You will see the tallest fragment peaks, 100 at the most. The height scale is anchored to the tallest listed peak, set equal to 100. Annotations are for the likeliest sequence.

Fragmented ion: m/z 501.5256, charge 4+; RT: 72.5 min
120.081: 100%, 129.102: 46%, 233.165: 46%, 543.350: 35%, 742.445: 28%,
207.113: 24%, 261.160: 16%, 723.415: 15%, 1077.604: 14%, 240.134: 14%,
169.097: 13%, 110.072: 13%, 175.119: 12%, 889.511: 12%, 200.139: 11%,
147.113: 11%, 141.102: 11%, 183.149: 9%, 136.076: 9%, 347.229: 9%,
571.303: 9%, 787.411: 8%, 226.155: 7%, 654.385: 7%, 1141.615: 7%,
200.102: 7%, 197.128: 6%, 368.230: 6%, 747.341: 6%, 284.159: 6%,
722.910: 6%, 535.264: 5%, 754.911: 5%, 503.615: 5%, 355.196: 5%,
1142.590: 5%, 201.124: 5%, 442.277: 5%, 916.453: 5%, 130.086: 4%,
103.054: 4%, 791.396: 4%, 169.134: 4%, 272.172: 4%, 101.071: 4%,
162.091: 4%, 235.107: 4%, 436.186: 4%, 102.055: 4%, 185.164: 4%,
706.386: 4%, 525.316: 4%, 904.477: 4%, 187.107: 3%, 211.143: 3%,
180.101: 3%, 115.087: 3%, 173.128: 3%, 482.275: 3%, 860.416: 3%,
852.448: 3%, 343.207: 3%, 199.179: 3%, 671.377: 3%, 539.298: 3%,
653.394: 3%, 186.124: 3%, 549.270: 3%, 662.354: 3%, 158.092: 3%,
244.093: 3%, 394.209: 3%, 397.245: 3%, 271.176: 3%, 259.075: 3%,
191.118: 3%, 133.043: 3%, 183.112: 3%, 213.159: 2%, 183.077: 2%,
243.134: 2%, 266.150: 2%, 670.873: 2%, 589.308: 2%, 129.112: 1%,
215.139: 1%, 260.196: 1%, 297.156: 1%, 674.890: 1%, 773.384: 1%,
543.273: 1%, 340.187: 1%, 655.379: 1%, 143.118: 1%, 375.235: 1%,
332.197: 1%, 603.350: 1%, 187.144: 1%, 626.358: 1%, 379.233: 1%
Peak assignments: {"y1 +R": 175.119, "y2 +P": 272.172, "y3 +A": 343.207, "y4 +V": 442.277, "y5 +M(ox)": 589.308, "y7 +PT": 787.411, "y7++": 394.209, "y8 +E": 916.453, "y10 +PK": 1141.615, "y10++": 571.303, "y12++ +AK": 670.873, "y13++ +A": 706.386, "y14++ +P": 754.911, "y14+++": 503.615, "b2 +LF": 261.160, "y1-NH3": 158.092, "y5-CH4SO": 525.316, "y6-CH4SO": 626.358, "y7-CH4SO": 723.415, "y10-CH4SO": 1077.604, "y12-NH3++": 662.354, "a2": 233.165, "internal PAA": 240.134, "internal AAK": 271.176, "internal PKE": 355.196, "internal PAAK": 368.230, "immonium E": 102.055, "immonium F": 120.081, "immonium R": 129.112, "y12++ iso1": 671.377}
Plausible peptides:
- LFSFPAAKPKEPTM(ox)VAPR - 99%
Chemical formula: C93H147N23O24S | Theoretical neutral mass: 2002.0710 Da | Matched intensity: 43% | Backbone bonds with an ion: 12 of 17 | Taxon: Homo sapiens | Precursor neutral mass: 2002.073 Da

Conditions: The sample was obtained from Homo sapiens. The sample: material: fibroblast cells; treatment: interleukin 1-beta; extract: nuclear protein fraction; method: data-dependent LC-MS/MS, Q Exactive, label-free. The protease used was trypsin. The fragments were produced by HCD.